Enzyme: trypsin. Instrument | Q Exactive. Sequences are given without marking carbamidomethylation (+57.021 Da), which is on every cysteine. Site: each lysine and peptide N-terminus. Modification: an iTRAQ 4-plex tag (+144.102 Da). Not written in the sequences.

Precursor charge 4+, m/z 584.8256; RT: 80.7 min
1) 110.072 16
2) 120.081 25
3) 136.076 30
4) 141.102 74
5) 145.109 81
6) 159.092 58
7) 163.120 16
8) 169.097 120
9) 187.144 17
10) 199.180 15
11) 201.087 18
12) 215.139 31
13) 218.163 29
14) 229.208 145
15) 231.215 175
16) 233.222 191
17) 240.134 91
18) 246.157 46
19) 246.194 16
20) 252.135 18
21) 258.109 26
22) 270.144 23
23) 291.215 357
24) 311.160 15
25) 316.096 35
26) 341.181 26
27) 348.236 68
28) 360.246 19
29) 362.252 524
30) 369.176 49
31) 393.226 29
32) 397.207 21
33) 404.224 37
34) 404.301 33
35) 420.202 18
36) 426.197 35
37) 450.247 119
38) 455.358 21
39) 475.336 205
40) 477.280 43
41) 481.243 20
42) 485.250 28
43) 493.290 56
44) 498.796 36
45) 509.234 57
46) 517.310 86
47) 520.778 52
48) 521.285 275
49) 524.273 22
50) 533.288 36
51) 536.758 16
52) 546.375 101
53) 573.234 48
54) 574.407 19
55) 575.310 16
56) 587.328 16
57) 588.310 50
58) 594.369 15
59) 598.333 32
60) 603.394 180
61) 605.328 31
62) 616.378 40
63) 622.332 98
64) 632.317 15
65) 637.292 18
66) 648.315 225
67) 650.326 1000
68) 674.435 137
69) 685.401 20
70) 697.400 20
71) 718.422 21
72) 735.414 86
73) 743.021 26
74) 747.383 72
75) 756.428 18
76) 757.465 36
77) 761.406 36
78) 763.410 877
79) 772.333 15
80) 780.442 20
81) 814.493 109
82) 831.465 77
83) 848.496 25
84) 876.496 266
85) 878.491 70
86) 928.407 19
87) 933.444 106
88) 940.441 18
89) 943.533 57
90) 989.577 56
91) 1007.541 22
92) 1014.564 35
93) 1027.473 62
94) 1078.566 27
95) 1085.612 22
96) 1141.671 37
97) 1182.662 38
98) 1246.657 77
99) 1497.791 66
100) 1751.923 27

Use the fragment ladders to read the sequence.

Taking the precursor at m/z 584.8256 with its charge of 4+, we get a neutral mass of 2335.273 Da.

From the C-terminus, the y series, with water plus one proton (19.018) as its origin:
y1 291.215: +272.197 = K(+144.10)
y2 362.252: +71.037 = A
y3 475.336: +113.084 = L/I
y4 546.375: +71.039 = A
y5 603.394: +57.019 = G
y6 674.435: +71.041 = A
y8 878.491: +204.056 = possibly G + M(+15.99)
y9 1007.541: +129.050 = E
y10 1078.566: +71.025 = A
y12 1246.657: +168.091 = possibly A + P
Last y ion to MH+: 1089.62 = an unresolved gap

Take a proton (1.007) as the start and read the b series from the N-terminus:
b1 246.157: +245.150 = T with the terminal +144.10
b2 393.226: +147.069 = F
b3 450.247: +57.021 = G
b4 521.285: +71.038 = A
b5 650.326: +129.041 = E
b6 763.410: +113.084 = L/I
b7 876.496: +113.086 = L/I
b8 989.577: +113.081 = L/I

Between the cleavages of b 989.577 and y 1246.657, by the precursor mass: 101.05 = T

From these steps alone: TFGAELLLT(168.091 Da)AE(204.056 Da)AGALAK. I and L are not distinguished.

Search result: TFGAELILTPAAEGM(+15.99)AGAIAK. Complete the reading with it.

168.091 = PA (calculated 168.090)
204.056 = GM(+15.99) (calculated 204.057)
Its calculated mass is 2335.270 Da, and the precursor gives 2335.273.

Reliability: 0.99
Fragment matches: 120.081 [imm(F)]; 141.102 [PA-28 internal]; 145.109 [cleaved tag]; 169.097 [PA internal]; 187.144 [LT-28 internal]; 201.087 [AE internal]; 215.139 [LT internal]; 218.163 [a1]; 240.134 [PAA internal]; 246.157 [b1]; 252.135 [TPA-18 internal]; 258.109 [GAE internal]; 270.144 [TPA internal]; 291.215 [y1]; 341.181 [TPAA internal]; 362.252 [y2]; 369.176 [PAAE internal]; 393.226 [b2]; 426.197 [PAAEG internal]; 450.247 [b3]; 475.336 [y3]; 493.290 [a4]; 521.285 [b4]; 546.375 [y4]; 573.234 [PAAEGM(+15.99) internal]; 575.310 [y11^2]; 603.394 [y5]; 622.332 [a5]; 632.317 [b5-18]; 650.326 [b5]; 674.435 [y6]; 735.414 [a6]; 757.465 [y7-64]; 763.410 [b6]; 814.493 [y8-64]; 848.496 [a7]; 876.496 [b7]; 878.491 [y8]; 943.533 [y9-64]; 989.577 [b8]; 1007.541 [y9]; 1014.564 [y10-64]; 1078.566 [y10]; 1085.612 [y11-64]; 1182.662 [y12-64]; 1246.657 [y12]